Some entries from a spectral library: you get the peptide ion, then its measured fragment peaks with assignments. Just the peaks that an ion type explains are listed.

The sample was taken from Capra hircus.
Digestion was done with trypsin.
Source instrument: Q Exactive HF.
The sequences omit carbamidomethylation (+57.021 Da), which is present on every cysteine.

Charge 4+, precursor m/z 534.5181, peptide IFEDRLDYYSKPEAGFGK
[
705.355 = 100 <y7+>
233.165 = 57 <a2+>
661.331 = 44 <b5+>
147.113 = 41 <y1+>
674.658 = 37 <y17+++>
353.181 = 28 <y7++>
204.134 = 23 <y2+>
479.261 = 23 <y5+>
261.159 = 18 <b2+>
920.484 = 15 <y9+>
298.139 = 12 <internal-PEA>
408.223 = 10 <y4+>
608.304 = 9 <y6+>
351.203 = 7 <y3+>
502.231 = 6 <internal-PEAGF>
]
Probability correct: 99%